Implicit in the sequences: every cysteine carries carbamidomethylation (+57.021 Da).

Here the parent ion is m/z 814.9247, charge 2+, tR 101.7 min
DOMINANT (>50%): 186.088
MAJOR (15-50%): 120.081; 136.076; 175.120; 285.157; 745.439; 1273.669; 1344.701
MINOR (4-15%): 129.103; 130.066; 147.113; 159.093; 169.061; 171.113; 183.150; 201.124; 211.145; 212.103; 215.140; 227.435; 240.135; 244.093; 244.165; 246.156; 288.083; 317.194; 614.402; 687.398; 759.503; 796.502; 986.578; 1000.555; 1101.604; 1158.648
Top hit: GQVADGDQIMALLAAR 0.99
Calculated monoisotopic mass: 1627.8352 Da
Mass error: -0.2 ppm
Share of listed intensity explained: 69%
Bond coverage: 11 of 15
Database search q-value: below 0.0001
Source protein: Phosphoglucosamine mutase (glmM, A1AZG3)
Position in protein: 255-270
Organism: Paracoccus denitrificans
Measured neutral mass: 1627.835 Da
Fragment ions: b2-NH3 (169.061), internal-VA (171.113), y1 (175.120), b2 (186.088), internal-DQ (244.093), y2 (246.156), b3 (285.157), internal-DGD (288.083), y3 (317.194), y6 (614.402), y7 (745.439), y9 (986.578), y10 (1101.604), y11 (1158.648), y12 (1273.669), y13 (1344.701)

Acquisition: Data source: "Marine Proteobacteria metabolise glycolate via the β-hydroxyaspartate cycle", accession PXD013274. The material is from Paracoccus denitrificans PD1222. Experimental condition: strain: PD1222; material: cells; time: mid-exponential phase; extract: SDS lysate, tryptic peptides (SP3). Digestion of the proteins employed trypsin. Measurements were performed with Q Exactive as the instrument.